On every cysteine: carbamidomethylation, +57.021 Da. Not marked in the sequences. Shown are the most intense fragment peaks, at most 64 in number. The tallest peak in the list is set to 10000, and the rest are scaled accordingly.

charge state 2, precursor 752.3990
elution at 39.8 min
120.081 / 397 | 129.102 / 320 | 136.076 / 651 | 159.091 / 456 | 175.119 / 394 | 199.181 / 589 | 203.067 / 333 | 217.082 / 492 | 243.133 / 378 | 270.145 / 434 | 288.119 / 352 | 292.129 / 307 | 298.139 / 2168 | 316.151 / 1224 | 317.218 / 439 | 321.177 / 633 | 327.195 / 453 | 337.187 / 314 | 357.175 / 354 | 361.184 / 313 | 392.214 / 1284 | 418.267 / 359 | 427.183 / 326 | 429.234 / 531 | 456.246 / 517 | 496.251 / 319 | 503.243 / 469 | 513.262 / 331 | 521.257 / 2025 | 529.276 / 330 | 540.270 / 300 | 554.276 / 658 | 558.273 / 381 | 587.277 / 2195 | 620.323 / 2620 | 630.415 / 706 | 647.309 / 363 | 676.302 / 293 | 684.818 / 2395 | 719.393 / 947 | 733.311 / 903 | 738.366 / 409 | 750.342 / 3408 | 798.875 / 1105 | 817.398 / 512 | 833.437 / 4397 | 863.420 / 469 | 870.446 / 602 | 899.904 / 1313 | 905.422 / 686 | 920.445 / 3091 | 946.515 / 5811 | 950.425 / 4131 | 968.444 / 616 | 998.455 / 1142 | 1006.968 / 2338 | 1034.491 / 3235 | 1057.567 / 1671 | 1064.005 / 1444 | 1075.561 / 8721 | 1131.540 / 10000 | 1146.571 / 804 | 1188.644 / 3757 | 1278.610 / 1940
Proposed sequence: DSLLELNVVEASSK (0.99)
Modifications: none | Formula: C64H110N16O25 | Precursor error: +0.4 ppm | Bonds covered: 10 of 13 | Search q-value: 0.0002 | Observed mass: 1502.783 Da | Residues the ladder does not order: D1-S2, S12-K14
Assignments:
129.102,y1-H2O
203.067,b2
243.133,LE internal
288.119,EAS internal
298.139,b3-H2O
316.151,b3
321.177,y3
357.175,ELN internal
392.214,y4
429.234,b4
456.246,ELNV internal
503.243,y5-H2O
521.257,y5
529.276,y10-H2O++
540.270,b5-H2O
558.273,b5
620.323,y6
719.393,y7
833.437,y8
946.515,y9
1075.561,y10
1188.644,y11

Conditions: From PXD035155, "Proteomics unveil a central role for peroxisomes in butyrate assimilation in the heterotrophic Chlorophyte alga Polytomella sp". The sample was obtained from Polytomella sp. SAG 198.80. Experimental condition: strain: SAG 198.80; material: cells; medium: HBP medium with butyrate (1 gC/L); time: exponential growth phase. The digestion used trypsin. These spectra were measured on Q Exactive HF.